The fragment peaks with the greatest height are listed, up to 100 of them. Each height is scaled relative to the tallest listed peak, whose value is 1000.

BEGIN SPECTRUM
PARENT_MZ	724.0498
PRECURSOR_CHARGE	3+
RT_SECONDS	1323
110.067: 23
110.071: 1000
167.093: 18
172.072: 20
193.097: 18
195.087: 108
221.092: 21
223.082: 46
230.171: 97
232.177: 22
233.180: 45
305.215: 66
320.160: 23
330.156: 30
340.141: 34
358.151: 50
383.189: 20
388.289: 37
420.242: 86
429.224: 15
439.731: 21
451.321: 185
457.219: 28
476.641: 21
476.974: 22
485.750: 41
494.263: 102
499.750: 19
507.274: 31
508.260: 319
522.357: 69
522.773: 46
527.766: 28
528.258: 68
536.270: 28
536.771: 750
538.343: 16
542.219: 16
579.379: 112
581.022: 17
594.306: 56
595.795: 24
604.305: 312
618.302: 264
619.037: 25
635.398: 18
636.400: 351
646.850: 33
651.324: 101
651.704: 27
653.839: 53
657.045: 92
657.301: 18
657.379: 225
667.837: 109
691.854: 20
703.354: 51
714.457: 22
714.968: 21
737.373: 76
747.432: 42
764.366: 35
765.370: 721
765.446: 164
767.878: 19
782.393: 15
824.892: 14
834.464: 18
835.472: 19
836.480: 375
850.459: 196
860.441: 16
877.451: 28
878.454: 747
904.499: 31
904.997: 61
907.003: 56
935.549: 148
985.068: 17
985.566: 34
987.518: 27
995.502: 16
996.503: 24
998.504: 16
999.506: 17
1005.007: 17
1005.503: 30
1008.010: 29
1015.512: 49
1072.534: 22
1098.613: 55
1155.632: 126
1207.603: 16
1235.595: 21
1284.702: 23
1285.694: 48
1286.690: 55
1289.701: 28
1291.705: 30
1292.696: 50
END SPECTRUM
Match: (+304.21)-DSSGNLHGYVAEGGAK(+304.21)
Probability correct: 99%
Modifications: a TMTpro tag on the N-terminus and a TMTpro tag on K16
Formula: C81[13C]14H150N22[15N]4O31
Theoretical neutral mass: 2169.1311 Da
Precursor error: -1.6 ppm
Explained intensity: 76%
Backbone bonds with an ion: 15 of 15
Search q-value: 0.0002
Source protein: Aldehyde dehydrogenase family 16 member A1 (ALDH16A1, Q8IZ83)
Stretches of unproven order: none
Explained peaks: y1+ 451.321, y2+ 522.357, y3+ 579.379, y4+ 636.400, y5+ 765.446, y6+ 836.480, y7+ 935.549, y8+ 1098.613, y9+ 1155.632, y10+ 1292.696, y10++ 646.850, b1+ 420.242, b2+ 507.274, b3+ 594.306, b4+ 651.324, b5+ 765.370, b6+ 878.454, b7+ 1015.512, b7++ 508.260, b8+ 1072.534, b8++ 536.771, b9+ 1235.595, b9++ 618.302, b10++ 667.837, b11++ 703.354, b12++ 767.878, b14++ 824.892, y5-H2O+ 747.432, b6-H2O+ 860.441, b7-NH3++ 499.750, b8-H2O++ 527.766, b8-NH3++ 528.258, a5+ 737.373, a6+ 850.459, a7+ 987.518, a9+ 1207.603, int(HG-CO) 167.093, int(GN) 172.072, int(GY-CO) 193.097, int(HG) 195.087, int(GY) 221.092, int(GYV) 320.160, int(HGY) 358.151, int(HGYV) 457.219, imm(H) 110.071, whole tag 305.215

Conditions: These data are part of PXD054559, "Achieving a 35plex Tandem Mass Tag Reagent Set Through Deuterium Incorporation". The sample was sourced from Homo sapiens. Experimental condition: material: cells. The sample was digested using trypsin. The method of fragmentation was HCD.